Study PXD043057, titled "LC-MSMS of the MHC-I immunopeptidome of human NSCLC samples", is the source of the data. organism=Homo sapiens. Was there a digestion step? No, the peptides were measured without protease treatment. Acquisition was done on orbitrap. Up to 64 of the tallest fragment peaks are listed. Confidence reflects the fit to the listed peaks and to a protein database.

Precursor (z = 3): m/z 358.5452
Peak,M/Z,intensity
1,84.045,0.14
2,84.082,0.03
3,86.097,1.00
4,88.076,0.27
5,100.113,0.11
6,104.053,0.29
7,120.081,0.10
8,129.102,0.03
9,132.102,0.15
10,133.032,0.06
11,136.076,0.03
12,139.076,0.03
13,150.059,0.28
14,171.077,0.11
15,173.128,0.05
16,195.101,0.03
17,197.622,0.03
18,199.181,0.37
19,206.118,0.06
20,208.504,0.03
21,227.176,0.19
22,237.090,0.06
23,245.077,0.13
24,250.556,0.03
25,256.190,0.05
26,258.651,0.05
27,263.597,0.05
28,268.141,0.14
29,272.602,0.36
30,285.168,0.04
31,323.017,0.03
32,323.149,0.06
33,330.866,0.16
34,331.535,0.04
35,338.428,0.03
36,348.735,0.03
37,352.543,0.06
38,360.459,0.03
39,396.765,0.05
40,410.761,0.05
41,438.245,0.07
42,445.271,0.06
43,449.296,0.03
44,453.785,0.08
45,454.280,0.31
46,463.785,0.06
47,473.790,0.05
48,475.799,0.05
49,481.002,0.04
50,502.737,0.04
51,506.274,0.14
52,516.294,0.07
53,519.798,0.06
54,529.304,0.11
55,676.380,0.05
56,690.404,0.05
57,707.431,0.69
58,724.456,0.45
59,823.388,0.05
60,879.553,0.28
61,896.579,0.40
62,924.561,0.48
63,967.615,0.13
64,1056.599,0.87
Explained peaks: y1 at 150.059; y2 at 237.090; y4 at 506.274; y6 at 676.380; b2 at 285.168; b6 at 724.456; b2-NH3 at 268.141; b4-NH3 at 438.245; b6-NH3 at 707.431; b7-NH3++ at 410.761; b8-H2O++ at 453.785; b8-NH3++ at 454.280; precursor-H2O+++ at 352.543; imm Q-NH3 at 84.045; imm L/I at 86.097; imm M at 104.053
First choice: QRLGIRISM
Match probability: 99%
Modifications: none
Formula: C45H84N16O12S
Calculated monoisotopic mass: 1072.6175 Da
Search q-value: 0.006
Order not shown by the fragments: Q1-R2, G4-I5